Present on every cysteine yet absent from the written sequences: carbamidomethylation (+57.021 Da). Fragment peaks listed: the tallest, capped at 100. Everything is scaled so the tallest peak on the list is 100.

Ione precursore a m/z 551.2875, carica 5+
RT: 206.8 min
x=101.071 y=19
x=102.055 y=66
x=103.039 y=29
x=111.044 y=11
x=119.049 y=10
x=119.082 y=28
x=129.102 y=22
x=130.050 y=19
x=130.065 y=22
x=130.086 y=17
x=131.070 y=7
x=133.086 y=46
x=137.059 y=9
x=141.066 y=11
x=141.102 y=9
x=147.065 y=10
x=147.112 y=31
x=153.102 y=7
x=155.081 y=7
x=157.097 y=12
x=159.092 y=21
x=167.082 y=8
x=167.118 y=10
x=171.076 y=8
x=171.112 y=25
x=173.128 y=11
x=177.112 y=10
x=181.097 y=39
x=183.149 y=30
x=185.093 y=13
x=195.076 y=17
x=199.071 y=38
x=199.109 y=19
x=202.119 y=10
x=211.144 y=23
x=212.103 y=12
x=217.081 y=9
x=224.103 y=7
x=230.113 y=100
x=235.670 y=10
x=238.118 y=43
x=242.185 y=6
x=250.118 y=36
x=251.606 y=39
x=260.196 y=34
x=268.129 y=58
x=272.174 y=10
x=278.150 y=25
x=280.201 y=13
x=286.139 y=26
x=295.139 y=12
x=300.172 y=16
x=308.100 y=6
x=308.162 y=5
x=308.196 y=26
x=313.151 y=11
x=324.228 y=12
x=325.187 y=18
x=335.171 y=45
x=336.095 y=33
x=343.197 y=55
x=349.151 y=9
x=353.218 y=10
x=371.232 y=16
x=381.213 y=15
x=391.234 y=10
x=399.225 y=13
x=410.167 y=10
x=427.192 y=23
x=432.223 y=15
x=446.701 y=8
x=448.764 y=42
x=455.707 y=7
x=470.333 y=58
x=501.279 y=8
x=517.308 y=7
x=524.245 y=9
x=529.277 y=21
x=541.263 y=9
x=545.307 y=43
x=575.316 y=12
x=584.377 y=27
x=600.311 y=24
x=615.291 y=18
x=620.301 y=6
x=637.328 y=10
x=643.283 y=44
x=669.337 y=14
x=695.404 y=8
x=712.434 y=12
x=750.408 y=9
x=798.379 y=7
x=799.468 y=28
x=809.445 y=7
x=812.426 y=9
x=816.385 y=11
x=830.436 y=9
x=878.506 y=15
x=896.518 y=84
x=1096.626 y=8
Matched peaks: {"101.071": "imm. Q", "102.055": "imm. E", "129.102": "y1-H2O", "130.086": "y1-NH3", "147.112": "y1", "159.092": "imm. W", "202.119": "a2", "212.103": "b2-H2O", "230.113": "b2", "235.670": "y4^2", "242.185": "y2-H2O", "260.196": "y2", "268.129": "int PTS-H2O", "286.139": "int PTS", "295.139": "int PSQ-H2O", "308.196": "int PPL", "313.151": "int PSQ", "324.228": "int PIL", "325.187": "b3-H2O", "336.095": "int PGT[+79.9663]", "343.197": "b3", "391.234": "y7-H2O^2", "399.225": "int LPTS", "427.192": "int PSQN", "448.764": "y8^2", "470.333": "y4", "501.279": "a4", "524.245": "int PSQNP", "529.277": "b4", "584.377": "y5", "600.311": "b5", "637.328": "int PSQNPI", "643.283": "int PGT[+79.9663]PPL", "669.337": "b6-H2O", "695.404": "y6-NH3", "712.434": "y6", "798.379": "b7-H2O", "799.468": "y7", "816.385": "b7", "878.506": "y8-H2O", "896.518": "y8", "1096.626": "y10"}
Assignment: TQLWASEPGT[+79.9663]PPLPTSLPSQNPILK
Confidence in the match: possible, 60%
Other possibilities: TQLWAS[+79.9663]EPGTPPLPTSLPSQNPILK [unlikely, 15%]; TQLWASEPGTPPLPT[+79.9663]SLPSQNPILK [unlikely, 15%]; TQLWASEPGTPPLPTS[+79.9663]LPSQNPILK [unlikely, 5%]
Protein: Serrate RNA effector molecule homolog (SRRT, Q9BXP5)
Measured neutral mass: 2751.401 Da

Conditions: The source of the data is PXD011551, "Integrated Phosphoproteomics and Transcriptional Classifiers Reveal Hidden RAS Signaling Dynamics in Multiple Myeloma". Species sampled: Homo sapiens. Cells lysed in guanidine HCl, trypsin digested, desalted on C18, phosphopeptides enriched by Fe3+-IMAC; nanoLC 3.5 h gradient on C18, Q Exactive Plus, data-dependent HCD, label-free. Conditions of this sample: health: multiple myeloma; strain: AMO-1; extract: phosphopeptide enrichment (Fe3+-IMAC). Digest: trypsin. Acquired on Q Exactive Plus with HCD.